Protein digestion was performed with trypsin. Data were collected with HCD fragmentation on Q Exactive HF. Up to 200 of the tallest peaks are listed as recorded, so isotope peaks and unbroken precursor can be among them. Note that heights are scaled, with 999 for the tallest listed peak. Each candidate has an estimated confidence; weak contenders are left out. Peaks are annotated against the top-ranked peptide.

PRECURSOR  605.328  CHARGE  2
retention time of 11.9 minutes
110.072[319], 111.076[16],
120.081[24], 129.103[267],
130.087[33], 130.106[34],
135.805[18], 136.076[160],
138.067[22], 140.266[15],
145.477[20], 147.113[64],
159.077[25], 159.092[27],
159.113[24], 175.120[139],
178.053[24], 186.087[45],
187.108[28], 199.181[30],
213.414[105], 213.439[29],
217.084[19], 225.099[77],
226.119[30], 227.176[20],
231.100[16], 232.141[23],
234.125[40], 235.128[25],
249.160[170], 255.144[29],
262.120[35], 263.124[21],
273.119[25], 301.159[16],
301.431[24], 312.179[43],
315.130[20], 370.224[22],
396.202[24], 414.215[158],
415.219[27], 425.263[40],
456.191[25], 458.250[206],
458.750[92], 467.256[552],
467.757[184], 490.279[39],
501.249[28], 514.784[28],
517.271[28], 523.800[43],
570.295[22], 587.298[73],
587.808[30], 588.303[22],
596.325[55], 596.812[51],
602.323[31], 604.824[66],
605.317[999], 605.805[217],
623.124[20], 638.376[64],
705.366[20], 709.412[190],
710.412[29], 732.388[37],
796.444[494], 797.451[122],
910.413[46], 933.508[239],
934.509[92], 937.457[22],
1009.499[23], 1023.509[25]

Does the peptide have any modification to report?
None.

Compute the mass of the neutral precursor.
A neutral mass of 1208.641 Da follows from (m/z − 1.00728) × 2.

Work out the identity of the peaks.
175.120 -> y1; 312.179 -> y2; 425.263 -> y3; 638.376 -> y5; 709.412 -> y6; 796.444 -> y7; 933.508 -> y8; 467.256 -> y8^2; 523.800 -> y9^2; 414.215 -> b3; 501.249 -> b4; 458.250 -> y8-H2O^2; 396.202 -> b3-H2O; 249.160 -> a2; 596.325 -> prec-H2O^2; 596.812 -> prec-NH3^2; 159.077 -> int. SA; 186.087 -> int. AN; 225.099 -> int. HS; 273.119 -> int. SAN; 110.072 -> imm H; 136.076 -> imm Y; 111.076 -> imm H 13C; 415.219 -> b3 13C; 458.750 -> y8-H2O^2 13C; 467.757 -> y8^2 13C; 710.412 -> y6 13C; 797.451 -> y7 13C; 934.509 -> y8 13C

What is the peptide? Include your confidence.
{"YIHSANVLHR": 0.95, "YIHSANVIHR": 0.05}
Leucine and isoleucine cannot be told apart here.